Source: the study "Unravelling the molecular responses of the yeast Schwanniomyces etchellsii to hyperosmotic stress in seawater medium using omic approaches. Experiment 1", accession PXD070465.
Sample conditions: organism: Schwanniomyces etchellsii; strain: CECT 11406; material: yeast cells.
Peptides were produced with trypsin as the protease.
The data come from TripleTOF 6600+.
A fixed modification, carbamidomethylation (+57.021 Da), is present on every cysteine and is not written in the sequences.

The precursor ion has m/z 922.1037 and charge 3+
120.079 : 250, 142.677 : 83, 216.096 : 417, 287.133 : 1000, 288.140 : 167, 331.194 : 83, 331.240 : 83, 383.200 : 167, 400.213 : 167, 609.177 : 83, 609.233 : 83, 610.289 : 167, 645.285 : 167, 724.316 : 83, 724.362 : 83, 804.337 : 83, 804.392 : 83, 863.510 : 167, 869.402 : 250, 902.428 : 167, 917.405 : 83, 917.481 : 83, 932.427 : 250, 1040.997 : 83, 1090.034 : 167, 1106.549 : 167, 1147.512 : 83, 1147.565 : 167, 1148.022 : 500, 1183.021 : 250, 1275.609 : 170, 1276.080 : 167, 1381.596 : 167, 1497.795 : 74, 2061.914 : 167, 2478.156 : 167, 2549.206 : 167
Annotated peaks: y_5 (610.289) | y_8 (932.427) | y_12 (1381.596) | y_15++ (869.402) | y_20++ (1147.512) | y_21++ (1183.021) | y_22 (2478.156) | y_23 (2549.206) | b_2 (216.096) | b_3 (287.133) | b_4 (400.213) | y_14-NH3++ (804.337) | y_16-NH3++ (917.405) | y_18-H2O (2061.914) | b_4-NH3 (383.200) | Imm-F (120.079)
ID: SQAIADVDNLLNETSNFHANSFSNR, highly likely
Modified residues: none; Theoretical neutral mass: 2763.2848 Da; Error: +1.6 ppm; Matched intensity: 57%; Bond coverage: 8 of 24; Residues whose order the peaks leave open: S1-Q2, D6-L10, L11-E13, T14-F17, H18-N20, S21-R25